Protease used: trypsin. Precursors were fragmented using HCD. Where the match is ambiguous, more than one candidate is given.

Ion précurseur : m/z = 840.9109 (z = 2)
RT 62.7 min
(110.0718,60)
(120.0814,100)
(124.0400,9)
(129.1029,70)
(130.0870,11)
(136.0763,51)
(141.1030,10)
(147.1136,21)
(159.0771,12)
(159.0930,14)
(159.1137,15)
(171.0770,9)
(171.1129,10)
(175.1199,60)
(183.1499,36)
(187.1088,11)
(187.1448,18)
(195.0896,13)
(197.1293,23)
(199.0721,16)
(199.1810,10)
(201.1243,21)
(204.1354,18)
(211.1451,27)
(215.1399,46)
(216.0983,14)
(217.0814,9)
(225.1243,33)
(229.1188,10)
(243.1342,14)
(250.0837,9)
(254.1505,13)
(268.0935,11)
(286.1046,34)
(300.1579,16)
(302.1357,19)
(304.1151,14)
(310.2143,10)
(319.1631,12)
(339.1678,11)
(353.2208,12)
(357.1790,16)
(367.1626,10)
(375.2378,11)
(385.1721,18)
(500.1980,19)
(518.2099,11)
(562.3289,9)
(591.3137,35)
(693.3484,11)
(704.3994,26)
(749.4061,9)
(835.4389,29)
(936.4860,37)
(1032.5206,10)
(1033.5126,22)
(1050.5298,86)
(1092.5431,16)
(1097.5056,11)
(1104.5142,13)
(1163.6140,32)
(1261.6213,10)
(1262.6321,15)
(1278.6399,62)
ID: ESSVDINTMISESLR
ID confidence: very high
Modifications: none | Molecular formula: C68H117N19O28S | Calculated monoisotopic mass: 1679.8036 Da
Peak annotations: 175.12 y1+ | 199.07 b2-H2O+ | 217.08 b2+ | 286.10 b3-H2O+ | 302.14 internal SVD | 304.12 b3+ | 375.24 y3+ | 385.17 b4-H2O+ | 500.20 b5-H2O+ | 518.21 b5+ | 591.31 y5+ | 704.40 y6+ | 835.44 y7+ | 936.49 y8+ | 1032.52 y9-H2O+ | 1033.51 y9-NH3+ | 1050.53 y9+ | 1163.61 y10+ | 1261.62 y11-NH3+ | 1278.64 y11+